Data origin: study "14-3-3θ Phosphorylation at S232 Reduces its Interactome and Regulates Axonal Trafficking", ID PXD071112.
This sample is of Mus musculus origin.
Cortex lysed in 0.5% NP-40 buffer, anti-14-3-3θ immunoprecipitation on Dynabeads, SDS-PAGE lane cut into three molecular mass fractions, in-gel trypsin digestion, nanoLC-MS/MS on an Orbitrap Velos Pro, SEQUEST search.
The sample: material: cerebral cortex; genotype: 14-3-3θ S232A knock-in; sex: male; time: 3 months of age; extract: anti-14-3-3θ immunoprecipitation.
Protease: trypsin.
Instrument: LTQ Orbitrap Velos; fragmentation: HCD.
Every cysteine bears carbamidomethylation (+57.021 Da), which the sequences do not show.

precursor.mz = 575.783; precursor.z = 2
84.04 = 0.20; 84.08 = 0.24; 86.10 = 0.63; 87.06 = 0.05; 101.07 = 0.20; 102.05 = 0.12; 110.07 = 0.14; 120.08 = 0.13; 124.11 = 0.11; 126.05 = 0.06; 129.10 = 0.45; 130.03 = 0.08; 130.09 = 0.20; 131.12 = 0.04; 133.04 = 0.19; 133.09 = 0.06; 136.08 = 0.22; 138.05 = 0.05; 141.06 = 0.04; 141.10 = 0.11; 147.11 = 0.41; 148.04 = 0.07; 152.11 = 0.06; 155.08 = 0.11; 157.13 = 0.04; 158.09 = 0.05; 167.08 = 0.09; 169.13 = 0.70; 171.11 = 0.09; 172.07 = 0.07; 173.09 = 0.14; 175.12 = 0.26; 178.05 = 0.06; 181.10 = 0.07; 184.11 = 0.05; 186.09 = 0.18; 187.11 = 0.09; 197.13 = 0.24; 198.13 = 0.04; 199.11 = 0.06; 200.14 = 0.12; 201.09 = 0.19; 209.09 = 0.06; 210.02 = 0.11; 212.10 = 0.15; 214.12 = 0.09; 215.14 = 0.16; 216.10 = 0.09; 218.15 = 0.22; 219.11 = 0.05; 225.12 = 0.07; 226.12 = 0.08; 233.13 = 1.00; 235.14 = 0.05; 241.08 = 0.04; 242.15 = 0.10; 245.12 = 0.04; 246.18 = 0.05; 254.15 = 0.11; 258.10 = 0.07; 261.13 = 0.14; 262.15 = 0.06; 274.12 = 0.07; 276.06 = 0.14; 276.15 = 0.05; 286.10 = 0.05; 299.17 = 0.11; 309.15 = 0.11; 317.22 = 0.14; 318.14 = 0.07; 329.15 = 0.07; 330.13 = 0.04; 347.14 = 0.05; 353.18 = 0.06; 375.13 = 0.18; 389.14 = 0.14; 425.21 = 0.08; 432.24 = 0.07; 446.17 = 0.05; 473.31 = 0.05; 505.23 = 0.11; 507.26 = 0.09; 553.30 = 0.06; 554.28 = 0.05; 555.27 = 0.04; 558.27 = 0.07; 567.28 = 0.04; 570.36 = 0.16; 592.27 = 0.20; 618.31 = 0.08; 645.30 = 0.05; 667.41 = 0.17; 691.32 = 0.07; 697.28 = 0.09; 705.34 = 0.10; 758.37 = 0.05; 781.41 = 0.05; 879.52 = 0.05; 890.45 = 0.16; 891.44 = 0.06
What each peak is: 147.11 (y1 +K), 218.15 (y2 +A), 317.22 (y3 +V), 432.24 (y4 +D), 592.27 (y5 +C), 705.34 (y6 +I), 353.18 (y6²⁺), 890.45 (y8 +GQ), 261.13 (b2 +M[Oxidation]I), 318.14 (b3 +G), 129.10 (y1-H2O), 130.09 (y1-NH3), 200.14 (y2-H2O), 197.13 (b2-CH4SO), 254.15 (b3-CH4SO), 233.13 (a2), 567.28 (parent-NH3²⁺), 299.17 (internal-IGQ), 375.13 (internal-CDV), 389.14 (internal-ICD), 446.17 (internal-CDVA), 84.04 (immonium Q-NH3), 84.08 (immonium K-NH3), 86.10 (immonium L/I), 101.07 (immonium Q), 133.04 (immonium C(cam))
Best match: M[Oxidation]IGQICDVAK, firm
PTMs: oxidation on M1
Molecular formula: C47H83N13O16S2
Calculated monoisotopic mass: 1149.5522 Da
Bond coverage: 8 of 9
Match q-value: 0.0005
Order not fixed by the main ion series: M1-I2